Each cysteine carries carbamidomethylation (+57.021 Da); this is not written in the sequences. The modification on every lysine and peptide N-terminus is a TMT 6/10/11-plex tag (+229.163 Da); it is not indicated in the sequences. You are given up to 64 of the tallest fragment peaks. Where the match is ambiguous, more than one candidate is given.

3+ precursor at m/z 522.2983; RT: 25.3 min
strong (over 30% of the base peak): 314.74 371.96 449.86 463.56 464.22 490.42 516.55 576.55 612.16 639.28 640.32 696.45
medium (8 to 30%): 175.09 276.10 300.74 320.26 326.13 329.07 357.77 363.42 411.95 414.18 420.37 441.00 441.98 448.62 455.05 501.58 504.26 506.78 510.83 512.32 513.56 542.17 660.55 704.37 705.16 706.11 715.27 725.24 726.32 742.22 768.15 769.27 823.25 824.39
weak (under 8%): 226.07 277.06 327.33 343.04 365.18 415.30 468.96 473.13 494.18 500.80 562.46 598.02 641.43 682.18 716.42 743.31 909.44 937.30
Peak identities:
ion	m/z
y1	175.09
y3	343.04
y4	414.18
y5	542.17
y6	639.28
y6++	320.26
y7	726.32
y8	823.25
y9	937.30
b3++	314.74
b4	742.22
b4++	371.96
b5++	420.37
b6++	464.22
b7++	512.32
b8++	576.55
b9++	612.16
b10++	660.55
y3-NH3	326.13
b6-NH3	909.44
prec-H2O+++	516.55
y4 M+1	415.30
y6 M+1	640.32
Peptide candidates:
- RLENPSPQAPAR | 99%
Molecular formula: C64[13C]4H114N21[15N]O20
Calculated monoisotopic mass: 1563.8684 Da
Error: +3.0 ppm
Matched intensity: 51%
Bond coverage: 9 of 11
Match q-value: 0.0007
Measured neutral mass: 1563.873 Da
Stretches of unproven order: R1-E3

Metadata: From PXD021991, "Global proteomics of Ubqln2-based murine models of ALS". Organisms in this study: Homo sapiens and Mus musculus. Conditions of this sample: material: hippocampus; tmt channels: Ubqln2 knockout and wild type littermates mixed; method: TMT10-plex SPS-MS3, Orbitrap Fusion; fraction: 12. The proteins were cleaved with trypsin. The peptide ions were fragmented by CID. Fragment masses are of low resolution, good to about 0.5 m/z.